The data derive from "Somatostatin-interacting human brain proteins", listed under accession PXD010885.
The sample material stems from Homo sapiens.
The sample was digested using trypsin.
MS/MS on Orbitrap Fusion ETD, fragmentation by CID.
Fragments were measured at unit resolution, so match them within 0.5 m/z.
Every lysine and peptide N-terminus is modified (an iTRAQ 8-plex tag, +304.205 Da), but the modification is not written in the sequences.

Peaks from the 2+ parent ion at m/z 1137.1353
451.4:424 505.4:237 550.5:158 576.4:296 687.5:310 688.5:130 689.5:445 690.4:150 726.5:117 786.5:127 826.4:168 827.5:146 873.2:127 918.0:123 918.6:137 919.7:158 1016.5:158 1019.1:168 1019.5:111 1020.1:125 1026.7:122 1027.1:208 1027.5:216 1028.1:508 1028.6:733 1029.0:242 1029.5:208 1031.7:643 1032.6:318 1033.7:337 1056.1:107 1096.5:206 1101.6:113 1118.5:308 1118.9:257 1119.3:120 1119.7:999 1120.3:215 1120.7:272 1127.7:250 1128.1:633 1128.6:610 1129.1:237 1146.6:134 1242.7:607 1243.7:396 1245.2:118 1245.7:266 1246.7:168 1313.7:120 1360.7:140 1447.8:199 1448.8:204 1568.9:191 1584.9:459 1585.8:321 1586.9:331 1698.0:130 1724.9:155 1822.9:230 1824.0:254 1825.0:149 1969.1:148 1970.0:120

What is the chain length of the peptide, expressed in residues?
Length: 16 residues.

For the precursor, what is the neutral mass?
2272.256 Da, i.e. (m/z − 1.00728) × 2.

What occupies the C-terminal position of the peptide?
That is lysine (K).

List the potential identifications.
#1 TVAIHSDVDASSVHVK - 0.99

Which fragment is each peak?
1028.6 [b7] | 1031.7 [y7] | 1128.1 [precursor-H2O^2+] | 1242.7 [b9] | 1584.9 [y12] | 689.5 [b4] | 451.4 [y1] | 1243.7 [b9 iso1] | 1585.8 [y12 iso1] | 1032.6 [y7 iso1] | 687.5 [y3] | 576.4 [b3] | 1245.7 [y9] | 1824.0 [b15 iso1] | 1127.7 [b8] | 505.4 [b2] | 1822.9 [b15] | 1448.8 [y11 iso1] | 1447.8 [y11] | 1568.9 [b13-H2O] | 826.4 [b5] | 1246.7 [y9 iso1] | 550.5 [y2] | 690.4 [b4 iso1] | 1360.7 [y10] | 1146.6 [y8] | 688.5 [y3 iso1] | 1698.0 [y13] | 786.5 [y4] | 1313.7 [b10]

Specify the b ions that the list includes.
b2, b3, b4, b5, b7, b8, b9, b10 and b15.

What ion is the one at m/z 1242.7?
Assignment for m/z 1242.7: b9, i.e. the first 9 residues (TVAIHSDVD), charge 1+.

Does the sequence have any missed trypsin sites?
No site was missed.

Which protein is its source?
Propionyl-CoA carboxylase alpha chain, mitochondrial (PCCA, P05165), residues 89 to 104.